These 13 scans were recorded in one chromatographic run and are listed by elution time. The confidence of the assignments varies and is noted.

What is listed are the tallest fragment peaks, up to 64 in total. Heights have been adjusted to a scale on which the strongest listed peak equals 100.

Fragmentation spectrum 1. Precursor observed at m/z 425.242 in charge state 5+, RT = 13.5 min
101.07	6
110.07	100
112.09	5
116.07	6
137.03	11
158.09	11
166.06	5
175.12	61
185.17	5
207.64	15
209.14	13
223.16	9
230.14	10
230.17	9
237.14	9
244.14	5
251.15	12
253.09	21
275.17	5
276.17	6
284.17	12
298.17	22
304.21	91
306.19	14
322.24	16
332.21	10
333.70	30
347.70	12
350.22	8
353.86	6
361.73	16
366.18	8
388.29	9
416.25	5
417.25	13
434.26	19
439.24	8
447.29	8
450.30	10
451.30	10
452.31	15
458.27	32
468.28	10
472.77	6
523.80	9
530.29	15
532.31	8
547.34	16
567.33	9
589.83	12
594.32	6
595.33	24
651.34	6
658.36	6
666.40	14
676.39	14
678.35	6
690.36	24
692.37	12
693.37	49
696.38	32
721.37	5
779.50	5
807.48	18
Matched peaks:
imm. Q	101.07
imm. H	110.07
imm. R-NH3	112.09
y1-NH3	158.09
y1	175.12
int HV-CO	209.14
int LH-CO	223.16
int HV	237.14
int LH	251.15
int HD	253.09
b2^2	298.17
y2^2	304.21
b3^2	347.70
int HVL	350.22
b6^3	353.86
y3^2	361.73
int LHD	366.18
y8^3	439.24
b1	458.27
y5^2	468.28
b5^2	472.77
y6-NH3^2	523.80
b6^2	530.29
y6^2	532.31
a2	567.33
y7^2	589.83
b7^2	594.32
b2	595.33
b8^2	651.34
y8^2	658.36
a3	666.40
b4	807.48
First choice: (tmtpro)-H(ox)HVLHDQNVDK(tmtpro)R
Probability: 0.75
Could also be: another sequence or form (confidence 0.25)
Neutral mass: 2121.174 Da

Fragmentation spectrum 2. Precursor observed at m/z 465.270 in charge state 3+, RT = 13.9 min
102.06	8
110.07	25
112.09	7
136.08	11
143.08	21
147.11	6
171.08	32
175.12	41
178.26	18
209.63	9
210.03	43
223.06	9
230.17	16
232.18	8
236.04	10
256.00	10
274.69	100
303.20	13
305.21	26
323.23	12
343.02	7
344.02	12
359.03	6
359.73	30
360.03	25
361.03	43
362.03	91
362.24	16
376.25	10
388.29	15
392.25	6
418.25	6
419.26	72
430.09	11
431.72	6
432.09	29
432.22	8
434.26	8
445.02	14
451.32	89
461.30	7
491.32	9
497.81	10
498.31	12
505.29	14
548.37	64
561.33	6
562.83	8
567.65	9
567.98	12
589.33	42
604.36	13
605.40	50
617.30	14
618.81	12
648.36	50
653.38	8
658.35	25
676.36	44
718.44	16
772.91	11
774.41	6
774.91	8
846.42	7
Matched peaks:
int GP(ox)-CO	143.08
int GP(ox)	171.08
y2^2	274.69
y3^2	303.20
whole tag	305.21
y4^2	359.73
b1	362.24
b2	419.26
y1	451.32
y2	548.37
a4	561.33
b4	589.33
y3	605.40
a5	648.36
b5-H2O	658.35
b5	676.36
y4	718.44
b7	846.42
First choice: (tmtpro)-GGP(ox)GSP(ox)GPK(tmtpro)
Probability: 0.75
Could also be: another sequence or form (confidence 0.25)
Neutral mass: 1392.788 Da

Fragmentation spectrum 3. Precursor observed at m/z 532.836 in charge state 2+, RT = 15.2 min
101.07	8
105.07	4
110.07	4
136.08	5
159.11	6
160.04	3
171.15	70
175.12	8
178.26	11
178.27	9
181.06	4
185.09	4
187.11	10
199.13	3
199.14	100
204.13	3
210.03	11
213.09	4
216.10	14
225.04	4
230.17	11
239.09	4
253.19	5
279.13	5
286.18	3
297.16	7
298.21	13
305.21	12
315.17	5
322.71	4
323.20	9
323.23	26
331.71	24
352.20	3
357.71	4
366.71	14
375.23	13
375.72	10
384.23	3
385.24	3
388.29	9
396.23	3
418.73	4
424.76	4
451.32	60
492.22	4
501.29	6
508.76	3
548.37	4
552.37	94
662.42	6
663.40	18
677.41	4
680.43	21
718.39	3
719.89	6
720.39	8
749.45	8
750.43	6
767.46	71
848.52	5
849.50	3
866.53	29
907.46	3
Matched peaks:
imm. Q	101.07
int VS-CO	159.11
a2	171.15
int VS	187.11
b2	199.14
int SQ	216.10
int VVS	286.18
int VSQ-H2O	297.16
b3	298.21
whole tag	305.21
int VSQ	315.17
y4-H2O^2	375.23
y4-NH3^2	375.72
y4^2	384.23
b4	385.24
y5-H2O^2	424.76
y1	451.32
y2	552.37
y3-H2O	662.42
y3-NH3	663.40
y3	680.43
y4-H2O	749.45
y4-NH3	750.43
y4	767.46
y5-H2O	848.52
y5-NH3	849.50
y5	866.53
First choice: VVVSQTK(tmtpro)
Probability: 0.98
Matched intensity: 71%; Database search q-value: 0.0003; Species: Mus musculus; Neutral mass: 1063.657 Da

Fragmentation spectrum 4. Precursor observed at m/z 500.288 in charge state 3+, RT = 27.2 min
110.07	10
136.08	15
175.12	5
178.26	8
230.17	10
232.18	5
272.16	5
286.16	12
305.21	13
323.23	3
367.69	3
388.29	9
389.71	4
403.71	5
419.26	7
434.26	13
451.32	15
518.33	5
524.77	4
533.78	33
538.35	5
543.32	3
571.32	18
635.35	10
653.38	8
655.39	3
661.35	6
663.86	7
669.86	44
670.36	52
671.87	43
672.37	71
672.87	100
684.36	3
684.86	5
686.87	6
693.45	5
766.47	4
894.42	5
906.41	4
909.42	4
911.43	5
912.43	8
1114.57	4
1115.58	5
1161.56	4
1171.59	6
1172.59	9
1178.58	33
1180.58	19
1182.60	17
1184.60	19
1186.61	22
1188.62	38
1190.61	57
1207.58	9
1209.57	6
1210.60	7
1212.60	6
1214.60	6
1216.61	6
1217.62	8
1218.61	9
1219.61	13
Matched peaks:
imm. H	110.07
whole tag	305.21
b4^2	403.71
b1	419.26
y1	451.32
b2	518.33
b6^2	524.77
b3	655.39
y3	693.45
First choice: (tmtpro)-NVHELEK(tmtpro) with a sodium ion in place of a proton (+21.982 Da); the site is not settled
Probability: 0.40
Could also be: another sequence or form (confidence 0.60)
Neutral mass: 1497.842 Da

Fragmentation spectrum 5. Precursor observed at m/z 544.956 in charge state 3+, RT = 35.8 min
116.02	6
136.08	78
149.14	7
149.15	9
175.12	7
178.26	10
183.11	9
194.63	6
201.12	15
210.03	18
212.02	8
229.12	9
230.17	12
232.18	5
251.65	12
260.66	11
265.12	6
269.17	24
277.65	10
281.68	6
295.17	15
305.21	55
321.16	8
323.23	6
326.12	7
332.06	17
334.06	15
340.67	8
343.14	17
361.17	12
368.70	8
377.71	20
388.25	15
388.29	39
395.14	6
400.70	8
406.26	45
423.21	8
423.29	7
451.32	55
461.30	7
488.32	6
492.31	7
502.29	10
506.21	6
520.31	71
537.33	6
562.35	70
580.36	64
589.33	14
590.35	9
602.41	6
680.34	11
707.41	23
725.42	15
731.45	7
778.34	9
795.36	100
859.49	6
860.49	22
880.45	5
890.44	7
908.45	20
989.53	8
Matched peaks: nothing assigned
First choice: no confident match
Neutral mass: 1631.846 Da

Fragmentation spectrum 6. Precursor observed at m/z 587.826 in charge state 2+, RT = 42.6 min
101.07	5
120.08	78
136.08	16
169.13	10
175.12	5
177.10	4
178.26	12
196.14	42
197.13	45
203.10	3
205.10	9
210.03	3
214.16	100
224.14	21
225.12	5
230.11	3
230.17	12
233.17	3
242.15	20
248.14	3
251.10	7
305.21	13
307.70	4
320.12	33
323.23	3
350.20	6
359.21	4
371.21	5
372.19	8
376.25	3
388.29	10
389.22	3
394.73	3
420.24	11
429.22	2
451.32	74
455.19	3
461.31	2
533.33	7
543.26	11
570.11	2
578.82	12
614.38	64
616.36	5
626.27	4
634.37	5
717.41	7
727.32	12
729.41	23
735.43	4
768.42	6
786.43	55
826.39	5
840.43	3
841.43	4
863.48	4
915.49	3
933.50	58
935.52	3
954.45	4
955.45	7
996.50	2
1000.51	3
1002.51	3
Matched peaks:
a1	101.07
imm. F	120.08
imm. Y	136.08
int FG-CO	177.10
int FG	205.10
a2	214.16
b2-H2O	224.14
b2-NH3	225.12
b2	242.15
whole tag	305.21
int FGD	320.12
b3-H2O	371.21
b3-NH3	372.19
b3	389.22
b4-NH3	429.22
y1	451.32
b5-H2O	543.26
precursor-H2O^2	578.82
y2	614.38
y3	729.41
y4-H2O	768.42
y4	786.43
y5-H2O	915.49
y5	933.50
First choice: QIFGDYK(tmtpro)
Probability: 0.99
Matched intensity: 69%; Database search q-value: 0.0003; Species: Mus musculus; Neutral mass: 1173.637 Da

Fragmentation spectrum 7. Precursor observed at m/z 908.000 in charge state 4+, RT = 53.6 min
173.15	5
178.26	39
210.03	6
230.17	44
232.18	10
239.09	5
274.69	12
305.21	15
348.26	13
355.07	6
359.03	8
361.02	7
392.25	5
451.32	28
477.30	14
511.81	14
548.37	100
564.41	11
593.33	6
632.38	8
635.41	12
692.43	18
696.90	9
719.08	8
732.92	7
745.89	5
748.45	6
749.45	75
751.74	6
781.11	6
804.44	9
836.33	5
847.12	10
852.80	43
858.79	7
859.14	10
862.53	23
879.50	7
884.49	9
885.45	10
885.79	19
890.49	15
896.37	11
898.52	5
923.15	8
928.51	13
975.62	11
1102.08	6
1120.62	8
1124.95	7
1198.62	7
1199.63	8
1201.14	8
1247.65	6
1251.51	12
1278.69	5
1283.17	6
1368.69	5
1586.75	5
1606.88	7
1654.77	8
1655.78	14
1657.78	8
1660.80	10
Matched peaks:
y2^2	274.69
whole tag	305.21
b1	392.25
y1	451.32
b3^2	477.30
b4-H3PO4^2	511.81
y2	548.37
b6-H3PO4^2	632.38
y3	635.41
y4	692.43
b7-H3PO4^2	696.90
b7^2	745.89
y5	749.45
b12^3	751.74
b15^3	847.12
y6	862.53
b16^3	885.45
b16^3 13C	885.79
b17^3	923.15
y7	975.62
b16-H3PO4^2	1278.69
First choice: (tmtpro)-SK(tmtpro)ES(ph)LQEAGK(tmtpro)SDANTDLIGGSPK(tmtpro)
Probability: 0.98
Matched intensity: 48%; Species: Mus musculus; Neutral mass: 3627.971 Da

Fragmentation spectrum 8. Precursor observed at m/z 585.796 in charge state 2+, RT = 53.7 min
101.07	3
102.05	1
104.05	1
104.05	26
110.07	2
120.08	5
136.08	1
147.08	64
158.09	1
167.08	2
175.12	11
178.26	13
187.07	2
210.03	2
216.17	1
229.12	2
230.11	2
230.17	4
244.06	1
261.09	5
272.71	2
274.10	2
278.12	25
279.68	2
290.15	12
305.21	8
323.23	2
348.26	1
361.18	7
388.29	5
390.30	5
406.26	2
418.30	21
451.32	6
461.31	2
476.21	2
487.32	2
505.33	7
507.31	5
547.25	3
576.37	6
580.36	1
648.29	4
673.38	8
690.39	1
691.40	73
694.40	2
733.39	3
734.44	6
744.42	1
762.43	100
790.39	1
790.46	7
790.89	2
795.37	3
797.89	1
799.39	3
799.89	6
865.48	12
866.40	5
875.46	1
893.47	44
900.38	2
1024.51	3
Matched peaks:
imm. Q	101.07
imm. M	104.05
y1	147.08
int AD	187.07
y2-NH3	261.09
int SAD	274.10
y2	278.12
whole tag	305.21
a1	390.30
b1	418.30
b2-H2O	487.32
b2	505.33
b3	576.37
b4-H2O	673.38
b4	691.40
a5	734.44
b5-H2O	744.42
b5	762.43
a6	865.48
b6-H2O	875.46
b6	893.47
b7	1024.51
First choice: (tmtpro)-ISADAMMQ
Probability: 0.99
Matched intensity: 75%; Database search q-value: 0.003; Species: Mus musculus; Neutral mass: 1169.577 Da; Cleavage: one end was not made by the enzyme

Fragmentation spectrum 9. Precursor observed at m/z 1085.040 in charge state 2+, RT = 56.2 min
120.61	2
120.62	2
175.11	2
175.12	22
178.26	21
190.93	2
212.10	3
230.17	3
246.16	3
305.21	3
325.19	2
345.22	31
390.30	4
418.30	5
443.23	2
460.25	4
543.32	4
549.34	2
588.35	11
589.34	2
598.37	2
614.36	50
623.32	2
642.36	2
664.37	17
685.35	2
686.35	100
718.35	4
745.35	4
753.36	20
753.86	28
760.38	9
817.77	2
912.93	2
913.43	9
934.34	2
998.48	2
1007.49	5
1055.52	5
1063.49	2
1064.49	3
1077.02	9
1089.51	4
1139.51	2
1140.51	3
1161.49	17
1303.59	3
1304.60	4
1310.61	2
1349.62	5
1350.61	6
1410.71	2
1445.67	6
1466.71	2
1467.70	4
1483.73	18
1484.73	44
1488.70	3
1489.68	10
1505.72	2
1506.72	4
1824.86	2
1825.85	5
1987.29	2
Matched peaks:
y1	175.12
y2	246.16
whole tag	305.21
int PNI	325.19
y3	345.22
a1	390.30
b1	418.30
y4-NH3	443.23
y4	460.25
b2	549.34
y5	623.32
b3	686.35
y6	760.38
b13^2	912.93
y13-NH3	1466.71
y13	1483.73
b13	1824.86
b13 13C	1825.85
First choice: (tmtpro)-IMDPNIVGNEHYDVAR with a sodium ion in place of a proton (+21.982 Da) (unlocalised)
Probability: 0.90
Species: Mus musculus; Neutral mass: 2168.065 Da

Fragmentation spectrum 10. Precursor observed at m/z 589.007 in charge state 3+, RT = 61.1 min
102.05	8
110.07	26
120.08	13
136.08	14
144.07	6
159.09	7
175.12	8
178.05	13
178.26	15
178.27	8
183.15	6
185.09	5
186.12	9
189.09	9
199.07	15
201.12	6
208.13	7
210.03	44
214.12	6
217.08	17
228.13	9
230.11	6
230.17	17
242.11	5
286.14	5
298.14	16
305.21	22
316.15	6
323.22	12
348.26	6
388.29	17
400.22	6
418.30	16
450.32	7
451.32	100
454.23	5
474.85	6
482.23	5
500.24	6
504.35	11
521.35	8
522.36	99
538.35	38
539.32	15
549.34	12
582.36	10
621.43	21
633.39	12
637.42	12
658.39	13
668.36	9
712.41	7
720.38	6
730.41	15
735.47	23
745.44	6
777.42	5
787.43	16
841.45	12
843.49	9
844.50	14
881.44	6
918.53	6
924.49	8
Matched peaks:
a2	189.09
b2-H2O	199.07
b2	217.08
int TGA	230.11
b3-H2O	298.14
whole tag	305.21
b3	316.15
y1	451.32
b5-H2O	500.24
y2-H2O	504.35
y2	522.36
y3	621.43
y4	735.47
First choice: DTVTTGLTGALNVAK(tmtpro)
Probability: 0.45
Could also be: DTVTTGLTGAINVAK(tmtpro) (confidence 0.45)
Neutral mass: 1763.999 Da

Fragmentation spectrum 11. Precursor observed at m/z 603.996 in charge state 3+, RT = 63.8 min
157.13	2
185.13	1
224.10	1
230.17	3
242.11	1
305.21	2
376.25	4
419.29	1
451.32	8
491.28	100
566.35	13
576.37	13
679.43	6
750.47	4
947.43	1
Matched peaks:
b3-H2O	242.11
whole tag	305.21
y1	451.32
y2	566.35
y3	679.43
y4	750.47
b10	947.43
First choice: GTTASQMAQALALDK(tmtpro)
Probability: 0.90
Matched intensity: 22%; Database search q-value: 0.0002; Neutral mass: 1808.966 Da

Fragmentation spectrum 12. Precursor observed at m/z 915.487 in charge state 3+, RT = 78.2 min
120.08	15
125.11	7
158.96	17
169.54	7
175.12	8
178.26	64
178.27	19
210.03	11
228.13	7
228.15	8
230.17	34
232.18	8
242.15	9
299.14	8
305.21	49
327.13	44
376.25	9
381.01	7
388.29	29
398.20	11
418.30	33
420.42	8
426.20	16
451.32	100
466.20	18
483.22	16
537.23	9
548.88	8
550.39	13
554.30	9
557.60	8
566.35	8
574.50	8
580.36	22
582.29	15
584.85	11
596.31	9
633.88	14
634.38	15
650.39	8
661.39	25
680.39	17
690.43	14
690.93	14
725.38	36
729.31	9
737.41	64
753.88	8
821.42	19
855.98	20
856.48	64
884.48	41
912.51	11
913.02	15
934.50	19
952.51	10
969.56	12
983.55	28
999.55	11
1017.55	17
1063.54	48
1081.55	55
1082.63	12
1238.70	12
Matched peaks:
imm. F	120.08
whole tag	305.21
int PDN	327.13
int PDNV	426.20
y1	451.32
int PDNVG	483.22
y2	566.35
int PDNVGV	582.29
y3	680.39
b4	725.38
y4	737.41
b5-H2O	821.42
y5	884.48
b6-H2O	934.50
b6	952.51
y6	983.55
b7-H2O	1063.54
b7	1081.55
y7	1082.63
y9	1238.70
First choice: (tmtpro)-GM(diox)SLNLEPDNVGVVVFGNDK(tmtpro)
Probability: 0.85
Could also be: another sequence or form (confidence 0.15)
Matched intensity: 48%; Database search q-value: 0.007; Species: Mus musculus; Neutral mass: 2743.439 Da

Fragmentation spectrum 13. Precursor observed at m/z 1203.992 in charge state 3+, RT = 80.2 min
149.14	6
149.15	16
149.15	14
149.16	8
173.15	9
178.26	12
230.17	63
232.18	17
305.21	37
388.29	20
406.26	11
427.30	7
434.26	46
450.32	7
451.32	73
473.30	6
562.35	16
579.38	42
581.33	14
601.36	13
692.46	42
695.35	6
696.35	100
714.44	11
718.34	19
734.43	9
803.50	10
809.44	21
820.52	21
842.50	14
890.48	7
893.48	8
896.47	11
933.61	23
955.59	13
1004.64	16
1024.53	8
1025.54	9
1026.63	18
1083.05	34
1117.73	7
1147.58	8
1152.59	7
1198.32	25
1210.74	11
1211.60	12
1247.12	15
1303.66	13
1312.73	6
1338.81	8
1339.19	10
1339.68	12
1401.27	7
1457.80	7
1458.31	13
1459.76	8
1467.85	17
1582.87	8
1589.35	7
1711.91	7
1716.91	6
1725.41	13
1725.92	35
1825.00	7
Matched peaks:
whole tag	305.21
a1	406.26
b1	434.26
y1	451.32
y2-NH3	562.35
y2	579.38
b2	581.33
y3	692.46
b3	696.35
y10^2	734.43
y4-NH3	803.50
b4	809.44
y4	820.52
b10^2	893.48
b5	896.47
y5	933.61
y6	1004.64
b6	1024.53
y7	1117.73
b14^2	1147.58
b7	1152.59
precursor-NH3^3	1198.32
b15^2	1211.60
b16^2	1247.12
b17^2	1303.66
b18^2	1339.19
y19^2	1401.27
y20^2	1457.80
y20^2 13C	1458.31
b20^2	1459.76
y10	1467.85
y11	1582.87
y12	1711.91
y13	1825.00
First choice: (tmtpro)-EFDISQQNSK(tmtpro)IEDEQALALQLQK(tmtpro) with a sodium ion in place of a proton (+21.982 Da); the site is not settled
Probability: 0.90
Species: Mus musculus; Neutral mass: 3608.954 Da

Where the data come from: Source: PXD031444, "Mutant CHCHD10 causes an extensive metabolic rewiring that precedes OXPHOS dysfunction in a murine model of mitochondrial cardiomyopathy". This one is from Mus musculus. Conditions of this sample: material: heart. Digestion: trypsin. Recorded with HCD fragmentation (instrument: Orbitrap Fusion Lumos).